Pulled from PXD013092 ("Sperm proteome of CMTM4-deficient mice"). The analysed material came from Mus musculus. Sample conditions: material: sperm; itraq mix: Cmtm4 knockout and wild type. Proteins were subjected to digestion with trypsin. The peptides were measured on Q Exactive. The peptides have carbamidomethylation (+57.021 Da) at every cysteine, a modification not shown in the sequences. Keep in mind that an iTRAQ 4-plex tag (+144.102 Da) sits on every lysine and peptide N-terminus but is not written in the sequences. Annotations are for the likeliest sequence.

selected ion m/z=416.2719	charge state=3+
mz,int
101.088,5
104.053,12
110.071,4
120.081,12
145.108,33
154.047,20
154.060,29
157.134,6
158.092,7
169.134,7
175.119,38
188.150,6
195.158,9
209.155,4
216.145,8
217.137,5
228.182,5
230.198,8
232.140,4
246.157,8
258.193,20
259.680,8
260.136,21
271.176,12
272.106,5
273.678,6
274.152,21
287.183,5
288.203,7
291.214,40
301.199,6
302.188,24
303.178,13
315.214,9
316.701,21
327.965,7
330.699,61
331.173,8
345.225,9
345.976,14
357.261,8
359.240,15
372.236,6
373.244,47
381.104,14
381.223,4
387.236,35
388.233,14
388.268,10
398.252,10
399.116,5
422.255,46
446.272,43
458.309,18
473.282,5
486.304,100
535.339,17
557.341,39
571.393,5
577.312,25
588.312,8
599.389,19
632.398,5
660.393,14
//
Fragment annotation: 104.053 (Imm-M), 145.108 (cleaved tag), 230.198 (a_1+), 258.193 (b_1+), 291.214 (y_1+), 357.261 (b_2+), 422.255 (y_2+), 458.309 (a_3+), 486.304 (b_3+), 535.339 (y_3+), 571.393 (a_4+), 599.389 (b_4+)
Sequences that fit:
1. IVEILLMK - confident
Modifications: only the fixed ones
Formula: C53[13C]6H107N11[15N]2O13S
Precursor error: -2.8 ppm
Explained intensity: 31%
Bond coverage: 7 of 7
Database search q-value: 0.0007
Precursor neutral mass: 1245.794 Da
Order not fixed by the main ion series: none